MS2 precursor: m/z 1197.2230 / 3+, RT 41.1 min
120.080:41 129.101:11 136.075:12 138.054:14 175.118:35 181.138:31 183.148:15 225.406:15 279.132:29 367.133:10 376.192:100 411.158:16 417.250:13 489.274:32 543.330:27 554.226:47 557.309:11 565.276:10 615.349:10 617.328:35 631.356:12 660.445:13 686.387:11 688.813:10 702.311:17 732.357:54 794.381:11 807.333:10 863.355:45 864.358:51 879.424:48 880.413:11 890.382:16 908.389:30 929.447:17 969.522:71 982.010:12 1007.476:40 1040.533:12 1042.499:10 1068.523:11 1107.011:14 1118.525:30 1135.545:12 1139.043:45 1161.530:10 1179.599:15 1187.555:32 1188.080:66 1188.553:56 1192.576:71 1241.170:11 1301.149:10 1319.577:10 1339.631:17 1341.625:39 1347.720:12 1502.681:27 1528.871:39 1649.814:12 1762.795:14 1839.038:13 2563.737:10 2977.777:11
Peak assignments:
m/z 376.192: y3
m/z 1192.576: y10
m/z 1188.553: b12-H2O isotope
m/z 732.357: y6
m/z 879.424: y7
m/z 120.080: imm F
m/z 1007.476: y8
m/z 175.118: y1
m/z 617.328: y5
m/z 489.274: y4
m/z 1187.555: b12-H2O
m/z 1118.525: b11
m/z 908.389: b9
m/z 1502.681: y12
m/z 1339.631: y11
m/z 890.382: b9-H2O
m/z 1107.011: y19++
m/z 136.075: imm Y
m/z 1135.545: y9
m/z 688.813: b14++
m/z 807.333: b8
Peptide: KENSSSSSTPLSNGPLNGDVDYFGQQFDQISNR isolated at M+1 (confidence 0.85)
PTMs: none | Elemental formula: C151H230N44O58 | Calculated monoisotopic mass: 3587.6401 Da | Explained intensity: 45% | From protein: Disabled homolog 2 (DAB2, P98082) | Protein positions: 321-353 | Organism: Homo sapiens

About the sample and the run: The sample comes from Homo sapiens. For these spectra the fragmentation method was HCD.